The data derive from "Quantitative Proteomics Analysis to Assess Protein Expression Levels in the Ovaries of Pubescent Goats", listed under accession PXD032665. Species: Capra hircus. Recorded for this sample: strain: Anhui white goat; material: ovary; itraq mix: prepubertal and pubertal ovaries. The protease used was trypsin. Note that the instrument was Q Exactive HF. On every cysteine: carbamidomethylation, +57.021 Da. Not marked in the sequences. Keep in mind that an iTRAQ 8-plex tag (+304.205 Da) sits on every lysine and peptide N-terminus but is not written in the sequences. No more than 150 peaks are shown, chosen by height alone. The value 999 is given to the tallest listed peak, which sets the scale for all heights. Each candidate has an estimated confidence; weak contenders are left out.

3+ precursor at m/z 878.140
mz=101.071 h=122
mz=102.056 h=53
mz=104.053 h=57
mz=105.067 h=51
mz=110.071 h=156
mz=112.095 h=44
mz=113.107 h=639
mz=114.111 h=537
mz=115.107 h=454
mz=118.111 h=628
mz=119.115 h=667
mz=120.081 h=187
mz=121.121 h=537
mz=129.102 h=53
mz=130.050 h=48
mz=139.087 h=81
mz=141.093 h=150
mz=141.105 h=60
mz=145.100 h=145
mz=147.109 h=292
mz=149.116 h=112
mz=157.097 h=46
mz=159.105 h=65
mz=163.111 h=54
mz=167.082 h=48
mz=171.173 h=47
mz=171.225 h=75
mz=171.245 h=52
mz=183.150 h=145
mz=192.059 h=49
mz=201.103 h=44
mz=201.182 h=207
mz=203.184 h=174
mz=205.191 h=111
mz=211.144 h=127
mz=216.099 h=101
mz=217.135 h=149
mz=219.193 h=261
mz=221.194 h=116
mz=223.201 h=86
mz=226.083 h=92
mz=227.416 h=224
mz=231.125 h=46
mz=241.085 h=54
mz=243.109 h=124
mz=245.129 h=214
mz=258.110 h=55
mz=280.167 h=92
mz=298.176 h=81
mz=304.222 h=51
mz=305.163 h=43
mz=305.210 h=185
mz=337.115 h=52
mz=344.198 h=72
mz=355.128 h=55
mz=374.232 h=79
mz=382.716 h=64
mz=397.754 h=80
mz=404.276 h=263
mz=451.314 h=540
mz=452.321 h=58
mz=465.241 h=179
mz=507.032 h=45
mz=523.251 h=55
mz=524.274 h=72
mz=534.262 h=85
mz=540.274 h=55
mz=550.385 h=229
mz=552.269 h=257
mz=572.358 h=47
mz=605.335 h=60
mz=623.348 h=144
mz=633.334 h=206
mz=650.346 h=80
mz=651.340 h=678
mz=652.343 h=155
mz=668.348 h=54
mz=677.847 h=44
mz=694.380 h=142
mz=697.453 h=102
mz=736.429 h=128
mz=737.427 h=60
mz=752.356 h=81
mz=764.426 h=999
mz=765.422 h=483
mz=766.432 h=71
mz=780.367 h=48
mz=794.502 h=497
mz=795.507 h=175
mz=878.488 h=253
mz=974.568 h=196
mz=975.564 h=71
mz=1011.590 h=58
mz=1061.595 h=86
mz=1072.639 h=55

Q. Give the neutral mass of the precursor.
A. By the relation M = (m/z − 1.00728) × 3, M is 2631.398 Da.

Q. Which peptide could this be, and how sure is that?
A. CSVLPLSQNQEFMPFVK
Match confidence: very strong, 99%

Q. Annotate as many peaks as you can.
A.
imm. Q	101.07
imm. E	102.06
imm. M	104.05
reporter ion	113.11
reporter ion	114.11
reporter ion	115.11
reporter ion	118.11
reporter ion	119.12
reporter ion	121.12
int LP-28	183.15
int LP	211.14
int SQ	216.10
int PF-28	217.14
int QN	243.11
int PF	245.13
int PLS	298.18
tag ion	305.21
int PFV	344.20
y_4^2+	397.75
y_1	451.31
y_1 13C	452.32
b_1	465.24
a_2	524.27
b_2-18	534.26
int PLSQN	540.27
y_2	550.39
b_2	552.27
a_3	623.35
b_3-18	633.33
b_3	651.34
b_3 13C	652.34
y_15^3+	694.38
y_3	697.45
a_4	736.43
a_4 13C	737.43
b_4	764.43
y_4	794.50
y_4 13C	795.51
b_6	974.57
b_6 13C	975.56
b_7	1061.60